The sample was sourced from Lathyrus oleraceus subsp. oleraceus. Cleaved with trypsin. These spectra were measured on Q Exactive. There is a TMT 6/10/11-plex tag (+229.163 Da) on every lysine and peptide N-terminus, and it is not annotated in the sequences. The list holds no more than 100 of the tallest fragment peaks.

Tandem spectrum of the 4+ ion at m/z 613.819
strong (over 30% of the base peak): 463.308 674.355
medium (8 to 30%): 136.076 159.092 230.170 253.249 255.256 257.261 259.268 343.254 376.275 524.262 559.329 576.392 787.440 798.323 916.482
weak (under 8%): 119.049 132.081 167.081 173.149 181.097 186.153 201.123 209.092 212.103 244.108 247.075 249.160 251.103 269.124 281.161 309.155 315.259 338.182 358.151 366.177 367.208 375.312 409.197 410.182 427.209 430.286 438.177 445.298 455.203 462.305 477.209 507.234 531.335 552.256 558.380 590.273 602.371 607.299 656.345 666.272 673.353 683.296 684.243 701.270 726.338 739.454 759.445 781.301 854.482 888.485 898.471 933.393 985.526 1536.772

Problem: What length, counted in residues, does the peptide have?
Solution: Number of residues: 17.

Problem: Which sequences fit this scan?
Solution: ISEDIEPPNGWMDYLSK (0.99)

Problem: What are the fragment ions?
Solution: b4 at 674.355 | y2 at 463.308 | b6 at 916.482 | imm(Y) at 136.076 | cleaved tag at 230.170 | b5 at 787.440 | y1 at 376.275 | y3 at 576.392 | b1 at 343.254 | b3 at 559.329 | imm(W) at 159.092 | y4 at 739.454 | a6 at 888.485 | int(PNG) at 269.124 | a1 at 315.259 | int(PPNG) at 366.177 | y5 at 854.482 | b2 at 430.286 | int(PPNGWM) at 683.296 | int(PN) at 212.103 | a5 at 759.445 | int(PPNGW) at 552.256 | int(PPN) at 309.155 | y6 at 985.526 | int(PNGWMD) at 701.270 | a3 at 531.335 | int(GW) at 244.108 | y11 at 1536.772 | b4-18 at 656.345 | int(PNGW) at 455.203 | int(MD) at 247.075 | int(NGW) at 358.151 | y3-18 at 558.380 | int(LS) at 201.123 | b6-18 at 898.471 | y2-18 at 445.298

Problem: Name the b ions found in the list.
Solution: b1, b2, b3, b4, b5 and b6.

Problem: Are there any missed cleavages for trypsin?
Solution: Missed sites: 0.

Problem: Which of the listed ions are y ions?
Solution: y1, y2, y3, y4, y5, y6 and y11.